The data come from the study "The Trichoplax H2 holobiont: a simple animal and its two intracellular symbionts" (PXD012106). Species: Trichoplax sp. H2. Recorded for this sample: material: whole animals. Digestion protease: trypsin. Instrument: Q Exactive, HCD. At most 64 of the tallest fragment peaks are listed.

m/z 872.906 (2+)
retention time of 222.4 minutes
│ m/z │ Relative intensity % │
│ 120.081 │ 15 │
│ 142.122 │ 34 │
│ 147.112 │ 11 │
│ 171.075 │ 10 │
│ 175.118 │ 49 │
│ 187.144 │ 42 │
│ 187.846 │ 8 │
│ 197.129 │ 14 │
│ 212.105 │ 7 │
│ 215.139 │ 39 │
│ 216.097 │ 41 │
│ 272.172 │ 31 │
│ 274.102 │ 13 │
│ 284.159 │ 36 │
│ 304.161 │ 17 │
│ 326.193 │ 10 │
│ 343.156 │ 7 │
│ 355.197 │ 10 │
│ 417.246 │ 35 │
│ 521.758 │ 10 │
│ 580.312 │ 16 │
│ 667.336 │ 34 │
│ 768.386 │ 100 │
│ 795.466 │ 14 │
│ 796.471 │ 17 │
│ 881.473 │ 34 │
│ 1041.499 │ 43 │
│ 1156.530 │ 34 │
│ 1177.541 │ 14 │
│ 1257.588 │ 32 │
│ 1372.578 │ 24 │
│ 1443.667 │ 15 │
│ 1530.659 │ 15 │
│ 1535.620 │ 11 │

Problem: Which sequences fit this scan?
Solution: LTSADTDC(+57.02)ITSYLER - 0.99

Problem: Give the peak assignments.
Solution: 175.118 -> y1+ | 304.161 -> y2+ | 417.246 -> y3+ | 580.312 -> y4+ | 667.336 -> y5+ | 768.386 -> y6+ | 881.473 -> y7+ | 1041.499 -> y8+ | 1156.530 -> y9+ | 1257.588 -> y10+ | 1372.578 -> y11+ | 1443.667 -> y12+ | 1530.659 -> y13+ | 215.139 -> b2+ | 197.129 -> b2-H2O+ | 284.159 -> b3-H2O+ | 355.197 -> b4-H2O+ | 187.144 -> a2+ | 274.102 -> int(SAD)

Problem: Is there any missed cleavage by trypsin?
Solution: No.

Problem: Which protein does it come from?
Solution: Uncharacterized protein (TRIADDRAFT_60012, B3S725, Trichoplax adhaerens), residues 365 to 379.